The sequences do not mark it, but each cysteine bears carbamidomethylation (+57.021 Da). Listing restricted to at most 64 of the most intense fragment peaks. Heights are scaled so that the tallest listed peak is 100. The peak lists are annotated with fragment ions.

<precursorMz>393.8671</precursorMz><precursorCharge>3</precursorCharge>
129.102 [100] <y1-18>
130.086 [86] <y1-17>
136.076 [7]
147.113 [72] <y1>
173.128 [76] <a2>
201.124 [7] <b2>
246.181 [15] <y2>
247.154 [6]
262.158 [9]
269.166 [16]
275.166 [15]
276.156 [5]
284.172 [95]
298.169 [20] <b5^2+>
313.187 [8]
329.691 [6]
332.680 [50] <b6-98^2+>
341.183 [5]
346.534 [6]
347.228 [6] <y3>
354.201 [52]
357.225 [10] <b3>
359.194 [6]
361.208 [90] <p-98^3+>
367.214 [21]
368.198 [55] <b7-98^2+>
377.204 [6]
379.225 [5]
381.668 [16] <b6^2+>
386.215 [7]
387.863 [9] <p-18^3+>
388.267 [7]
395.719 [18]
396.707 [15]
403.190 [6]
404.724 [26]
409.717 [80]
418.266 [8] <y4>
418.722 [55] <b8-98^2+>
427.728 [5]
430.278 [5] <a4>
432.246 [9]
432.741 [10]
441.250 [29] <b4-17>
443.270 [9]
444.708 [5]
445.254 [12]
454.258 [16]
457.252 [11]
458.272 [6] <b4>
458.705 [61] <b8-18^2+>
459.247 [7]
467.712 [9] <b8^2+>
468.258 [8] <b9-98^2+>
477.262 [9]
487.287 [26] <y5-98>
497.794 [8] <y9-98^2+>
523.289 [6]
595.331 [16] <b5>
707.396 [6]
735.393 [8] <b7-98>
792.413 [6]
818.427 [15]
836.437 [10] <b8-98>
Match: SIRTHS[Phospho]ATVK (confidence 0.99)
Modified residues: phosphorylation on S6; Calculated monoisotopic mass: 1178.5809 Da; Explained intensity: 61%; Bond coverage: 8 of 9; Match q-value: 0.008; Order not fixed by the main ion series: S1-I2

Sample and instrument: For digestion, trypsin was used. How were the spectra acquired? On Orbitrap Exploris 480, using HCD.